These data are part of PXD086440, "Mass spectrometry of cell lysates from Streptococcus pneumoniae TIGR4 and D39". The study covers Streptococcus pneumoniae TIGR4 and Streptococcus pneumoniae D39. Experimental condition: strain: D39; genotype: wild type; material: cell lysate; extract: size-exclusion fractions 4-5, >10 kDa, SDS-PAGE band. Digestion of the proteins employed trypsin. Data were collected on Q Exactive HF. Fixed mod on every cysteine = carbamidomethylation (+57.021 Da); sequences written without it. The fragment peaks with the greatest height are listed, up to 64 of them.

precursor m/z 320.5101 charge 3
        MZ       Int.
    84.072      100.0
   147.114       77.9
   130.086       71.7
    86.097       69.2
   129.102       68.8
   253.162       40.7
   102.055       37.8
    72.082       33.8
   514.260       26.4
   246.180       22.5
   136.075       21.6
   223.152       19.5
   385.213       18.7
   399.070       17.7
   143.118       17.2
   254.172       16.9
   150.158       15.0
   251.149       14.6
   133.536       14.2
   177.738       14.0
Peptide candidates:
#1 LRDEEAVK (prob. 98%)
Modified residues: none
Formula: C40H70N12O15
Explained intensity: 65%
Cleavages seen: 4 of 7
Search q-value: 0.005
Protein match: Protein translocase subunit SecA (secA, Q04J70)
Marked peaks: 147.114 = y1 | 246.180 = y2 | 385.213 = b3 | 514.260 = b4 | 129.102 = y1-H2O | 130.086 = y1-NH3 | 253.162 = b2-NH3 | 72.082 = immonium V | 86.097 = immonium L/I | 102.055 = immonium E